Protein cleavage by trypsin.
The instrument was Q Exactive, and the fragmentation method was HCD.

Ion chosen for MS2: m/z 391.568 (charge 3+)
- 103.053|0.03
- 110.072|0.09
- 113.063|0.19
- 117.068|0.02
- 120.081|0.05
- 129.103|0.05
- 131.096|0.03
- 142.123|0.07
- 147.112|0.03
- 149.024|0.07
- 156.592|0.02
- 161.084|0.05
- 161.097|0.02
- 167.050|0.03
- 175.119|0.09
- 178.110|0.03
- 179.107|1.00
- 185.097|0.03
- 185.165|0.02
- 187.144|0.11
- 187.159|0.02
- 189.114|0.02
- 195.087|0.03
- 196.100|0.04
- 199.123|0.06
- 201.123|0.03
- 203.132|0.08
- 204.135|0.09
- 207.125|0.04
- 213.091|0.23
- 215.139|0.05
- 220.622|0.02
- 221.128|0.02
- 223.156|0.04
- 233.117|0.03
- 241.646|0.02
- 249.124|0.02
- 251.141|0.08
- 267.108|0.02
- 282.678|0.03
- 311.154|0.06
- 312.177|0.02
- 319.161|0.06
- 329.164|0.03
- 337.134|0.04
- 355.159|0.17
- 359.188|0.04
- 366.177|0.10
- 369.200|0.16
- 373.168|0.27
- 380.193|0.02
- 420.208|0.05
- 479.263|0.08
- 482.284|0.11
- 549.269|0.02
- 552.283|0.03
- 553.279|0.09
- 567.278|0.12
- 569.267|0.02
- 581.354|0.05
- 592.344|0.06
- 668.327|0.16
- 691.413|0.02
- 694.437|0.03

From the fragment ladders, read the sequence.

The precursor appears at m/z 391.568 with charge 3+; its neutral mass is 1171.682 Da.

The y series is read from the C-terminus and starts from water plus a proton (19.018):
y1 175.119: +156.101 = R
y2 312.177: +137.058 = H
y3 369.200: +57.023 = G
y4 482.284: +113.084 = L/I
y5 581.354: +99.070 = V
y6 694.437: +113.083 = L/I
What remains between the final y ion and the whole peptide (MH+)? 478.25 = a gap, not read here

Starting from a proton (1.007), the b series reads from the N-terminus:
b ion 366.177: +365.170 = a gap, not read here
b ion 479.263: +113.086 = L/I
b ion 592.344: +113.081 = L/I
b ion 691.413: +99.069 = V

Putting the steps together: (365.170 Da)LLVLGHR. This is not a full sequence. L = Leu or Ile.

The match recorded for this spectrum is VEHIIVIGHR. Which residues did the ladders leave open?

VEH weighs 365.170, for the gap of 365.170.
Peptide mass: 1171.683 Da (calculated).

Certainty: near certain
Peaks accounted for: 110.072 Imm-H | 156.592 y2²⁺ | 175.119 y1 | 201.123 a2 | 241.646 y4²⁺ | 312.177 y2 | 366.177 b3 | 369.200 y3 | 479.263 b4 | 482.284 y4 | 581.354 y5 | 592.344 b5 | 691.413 b6 | 694.437 y6